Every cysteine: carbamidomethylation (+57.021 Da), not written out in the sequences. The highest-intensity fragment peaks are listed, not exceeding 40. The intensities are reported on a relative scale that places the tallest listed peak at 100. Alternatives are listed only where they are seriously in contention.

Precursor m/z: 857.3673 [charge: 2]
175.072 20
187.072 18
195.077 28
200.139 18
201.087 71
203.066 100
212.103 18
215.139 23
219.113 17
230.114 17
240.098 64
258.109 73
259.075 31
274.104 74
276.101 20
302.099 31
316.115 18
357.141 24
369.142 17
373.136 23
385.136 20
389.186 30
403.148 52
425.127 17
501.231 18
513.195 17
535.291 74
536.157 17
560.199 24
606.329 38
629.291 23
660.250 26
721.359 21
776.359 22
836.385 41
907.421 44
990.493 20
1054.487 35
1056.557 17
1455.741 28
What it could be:
1) SDAEQEFADDAKQM[+15.9949]L	0.99
PTMs: oxidation on M14 | Elemental formula: C70H108N18O30S | Theoretical neutral mass: 1712.7199 Da | Error: +0.1 ppm | Bond coverage: 9 of 14 | Observed mass: 1712.720 Da
Assignments:
mz,ion
175.072,a(2)+
187.072,DA internal
200.139,AK internal
201.087,AE internal
203.066,b(2)+
215.139,y(2)-CH4SO+
219.113,FA internal
230.114,EQ-CO internal
240.098,EQ-H2O internal
258.109,EQ internal
274.104,b(3)+
276.101,QM[+15.9949] internal
302.099,ADD internal
316.115,DAE internal
373.136,ADDA internal
385.136,b(4)-H2O+
389.186,y(3)-H2O+
403.148,b(4)+
513.195,b(5)-H2O+
535.291,y(4)+
606.329,y(5)+
660.250,b(6)+
721.359,y(6)+
836.385,y(7)+
907.421,y(8)+
990.493,y(9)-CH4SO+
1054.487,y(9)+

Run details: Derived from Caenorhabditis elegans. Digested with chymotrypsin.